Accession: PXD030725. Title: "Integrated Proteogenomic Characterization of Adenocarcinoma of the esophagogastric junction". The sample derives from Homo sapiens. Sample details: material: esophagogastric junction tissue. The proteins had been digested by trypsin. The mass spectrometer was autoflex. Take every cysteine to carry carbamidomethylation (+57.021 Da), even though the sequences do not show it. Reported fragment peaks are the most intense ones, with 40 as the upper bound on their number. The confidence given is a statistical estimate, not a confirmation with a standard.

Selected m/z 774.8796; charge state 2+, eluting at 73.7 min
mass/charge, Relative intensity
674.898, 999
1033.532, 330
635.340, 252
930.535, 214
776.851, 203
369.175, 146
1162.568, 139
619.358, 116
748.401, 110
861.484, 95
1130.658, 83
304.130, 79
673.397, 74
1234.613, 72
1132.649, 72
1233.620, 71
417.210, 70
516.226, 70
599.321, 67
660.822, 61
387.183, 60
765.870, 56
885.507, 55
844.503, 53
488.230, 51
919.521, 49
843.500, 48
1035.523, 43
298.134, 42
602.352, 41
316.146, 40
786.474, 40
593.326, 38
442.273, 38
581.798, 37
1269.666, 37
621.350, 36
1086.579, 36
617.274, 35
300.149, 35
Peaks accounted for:
  298.134 b3-H2O
  316.146 b3
  369.175 b4-H2O
  387.183 b4
  488.230 a5
  516.226 b5
  581.798 y10^2
  619.358 y5
  660.822 y12^2
  748.401 y6
  765.870 prec-H2O^2
  861.484 y7
  1033.532 y9
  1162.568 y10
  1233.620 y11
First choice: DLSAEN(deam)GLESLMLR (95%)
Modifications: deamidation on N6
Chemical formula: C64H109N17O25S
Calculated monoisotopic mass: 1547.7501 Da
Mass error: -3.5 ppm
Matched intensity: 34%
From protein: Carboxypeptidase D (CPD, O75976)
Position in protein: 908-921
Residues the ladder does not order: D1-L2, N6-G7, S10-R14